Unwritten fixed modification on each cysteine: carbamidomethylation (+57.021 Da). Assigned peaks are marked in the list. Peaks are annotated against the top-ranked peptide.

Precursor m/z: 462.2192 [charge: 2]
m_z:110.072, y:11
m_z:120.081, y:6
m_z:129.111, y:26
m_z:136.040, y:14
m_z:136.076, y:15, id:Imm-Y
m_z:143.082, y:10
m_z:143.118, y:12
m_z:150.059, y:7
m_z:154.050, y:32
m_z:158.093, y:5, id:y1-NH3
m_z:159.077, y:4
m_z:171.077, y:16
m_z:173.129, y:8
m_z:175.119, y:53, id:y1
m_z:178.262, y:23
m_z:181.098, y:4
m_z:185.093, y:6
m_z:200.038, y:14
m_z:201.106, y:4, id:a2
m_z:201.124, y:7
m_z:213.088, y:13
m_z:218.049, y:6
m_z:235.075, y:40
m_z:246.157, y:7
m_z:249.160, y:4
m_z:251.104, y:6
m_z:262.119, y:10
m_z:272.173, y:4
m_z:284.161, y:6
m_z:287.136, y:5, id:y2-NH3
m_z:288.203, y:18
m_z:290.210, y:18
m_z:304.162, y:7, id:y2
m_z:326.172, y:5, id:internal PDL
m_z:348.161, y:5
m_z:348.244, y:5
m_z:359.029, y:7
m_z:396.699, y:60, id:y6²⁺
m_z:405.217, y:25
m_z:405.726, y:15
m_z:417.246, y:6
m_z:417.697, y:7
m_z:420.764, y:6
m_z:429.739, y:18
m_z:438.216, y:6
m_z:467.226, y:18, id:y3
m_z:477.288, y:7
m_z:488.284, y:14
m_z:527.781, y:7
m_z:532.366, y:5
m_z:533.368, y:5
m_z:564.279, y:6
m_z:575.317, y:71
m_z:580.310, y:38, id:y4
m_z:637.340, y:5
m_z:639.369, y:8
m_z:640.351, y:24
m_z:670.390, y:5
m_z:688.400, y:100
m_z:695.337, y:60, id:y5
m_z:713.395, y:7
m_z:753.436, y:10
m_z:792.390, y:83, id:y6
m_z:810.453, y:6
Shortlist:
  MPDLYER, probability 99%
Modified residues: none; Chemical formula: C40H62N10O13S; Monoisotopic mass: 922.4219 Da; Precursor mass error: +2.2 ppm; Backbone bonds with an ion: 6 of 6; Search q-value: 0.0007; Measured neutral mass: 922.424 Da; Order not fixed by the main ion series: none

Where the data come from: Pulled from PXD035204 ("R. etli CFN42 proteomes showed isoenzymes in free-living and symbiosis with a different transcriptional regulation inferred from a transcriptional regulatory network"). The sample was taken from Rhizobium etli CFN 42. The sample: strain: CFN42; material: free-living cells; setting: free-living culture; time: 6 h growth; medium: minimal medium with ammonium chloride and succinate. Proteolysis: trypsin. Instrument: LTQ (fragmentation by HCD).